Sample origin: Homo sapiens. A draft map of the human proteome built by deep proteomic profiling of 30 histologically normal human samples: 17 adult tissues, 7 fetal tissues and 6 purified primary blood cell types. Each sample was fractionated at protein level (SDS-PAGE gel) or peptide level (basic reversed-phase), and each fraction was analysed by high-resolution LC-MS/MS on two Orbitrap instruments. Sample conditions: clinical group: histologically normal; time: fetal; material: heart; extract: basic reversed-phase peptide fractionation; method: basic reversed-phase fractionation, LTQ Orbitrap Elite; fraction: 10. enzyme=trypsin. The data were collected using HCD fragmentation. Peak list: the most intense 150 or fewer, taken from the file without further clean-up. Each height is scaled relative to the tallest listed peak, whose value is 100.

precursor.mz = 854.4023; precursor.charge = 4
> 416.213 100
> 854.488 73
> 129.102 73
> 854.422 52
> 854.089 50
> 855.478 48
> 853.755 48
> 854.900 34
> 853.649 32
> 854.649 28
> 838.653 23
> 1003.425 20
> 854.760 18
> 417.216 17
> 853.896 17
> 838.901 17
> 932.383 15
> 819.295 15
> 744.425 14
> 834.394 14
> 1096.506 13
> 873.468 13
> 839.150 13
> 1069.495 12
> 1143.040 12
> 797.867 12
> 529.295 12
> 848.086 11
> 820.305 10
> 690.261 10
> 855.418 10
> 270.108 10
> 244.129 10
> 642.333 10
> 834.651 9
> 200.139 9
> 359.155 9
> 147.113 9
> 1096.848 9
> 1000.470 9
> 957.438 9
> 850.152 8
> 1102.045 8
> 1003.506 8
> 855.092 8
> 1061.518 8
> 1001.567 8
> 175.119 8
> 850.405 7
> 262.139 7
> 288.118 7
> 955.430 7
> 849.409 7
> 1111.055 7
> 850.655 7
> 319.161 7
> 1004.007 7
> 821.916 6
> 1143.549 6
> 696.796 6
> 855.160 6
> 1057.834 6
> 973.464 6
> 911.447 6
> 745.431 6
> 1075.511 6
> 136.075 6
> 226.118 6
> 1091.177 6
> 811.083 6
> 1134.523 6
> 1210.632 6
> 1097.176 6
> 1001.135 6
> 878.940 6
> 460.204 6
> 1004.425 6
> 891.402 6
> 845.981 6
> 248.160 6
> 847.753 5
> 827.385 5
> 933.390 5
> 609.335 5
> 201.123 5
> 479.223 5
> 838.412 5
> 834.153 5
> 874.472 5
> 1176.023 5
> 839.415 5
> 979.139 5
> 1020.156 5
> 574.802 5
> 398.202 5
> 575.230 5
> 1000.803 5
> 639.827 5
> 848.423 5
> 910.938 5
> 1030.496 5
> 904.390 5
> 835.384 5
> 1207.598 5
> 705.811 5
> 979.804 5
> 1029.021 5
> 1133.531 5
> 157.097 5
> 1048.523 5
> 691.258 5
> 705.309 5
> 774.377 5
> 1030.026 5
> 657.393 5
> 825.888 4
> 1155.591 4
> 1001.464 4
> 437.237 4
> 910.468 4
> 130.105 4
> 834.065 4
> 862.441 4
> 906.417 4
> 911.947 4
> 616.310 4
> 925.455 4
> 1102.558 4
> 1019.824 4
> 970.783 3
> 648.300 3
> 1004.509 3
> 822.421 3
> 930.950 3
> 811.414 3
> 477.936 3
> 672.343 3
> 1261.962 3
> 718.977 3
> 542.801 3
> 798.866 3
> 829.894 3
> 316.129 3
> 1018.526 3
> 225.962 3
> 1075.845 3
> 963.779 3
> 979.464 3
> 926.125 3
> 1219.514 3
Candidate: KDDTDDEIAKYDGKWEVEEM[Oxidation]KESKLPGDK (confident, 99%)
Mods: oxidation on M20; Calculated mass: 3413.5821 Da; Intensity explained: 41%; Protein: Calnexin (CANX, P27824); Protein positions: 90-118; Observed mass: 3413.580 Da; Order not shown by the fragments: K1-D2, K10-D12, G13-K14, W15-E16, V17-E18
Peak annotations:
129.102 y1-H2O+
130.105 y1-H2O+ M+1
136.075 immonium Y
147.113 y1+
200.139 internal AK
226.118 b2-H2O+
244.129 b2+
262.139 y2+
270.108 internal PGD
288.118 b5++
316.129 internal WE
319.161 y3+
359.155 b3+
398.202 y4-H2O+
416.213 y4+
417.216 y4+ M+1
437.237 y8++
460.204 b4+
529.295 y5+
542.801 y10-CH4SO++
574.802 y10++
575.230 b5+
657.393 y6+
690.261 b6+
691.258 b6+ M+1
696.796 b12-NH3++
705.309 b12++
705.811 b12++ M+1
744.425 y7+
745.431 y7+ M+1
797.867 b14++
819.295 b7+
820.305 b7+ M+1
850.152 precursor-NH3++++
850.405 precursor-NH3++++ M+1
850.655 precursor-NH3++++ M+2
873.468 y8+
874.472 y8+ M+1
878.940 y15-CH4SO++
904.390 a8+
910.938 y15++
911.447 y15++ M+1
911.947 y15++ M+2
932.383 b8+
933.390 b8+ M+1
955.430 b16++
1000.470 b25+++
1000.803 b25+++ M+1
1001.135 b25+++ M+2
1001.464 b25+++ M+3
1001.567 y9+
1003.425 b9+
1003.506 y17++
1004.007 y17++ M+1
1004.425 b9+ M+1
1004.509 y17++ M+2
1057.834 y27+++
1069.495 b18++
1133.531 y19-H2O++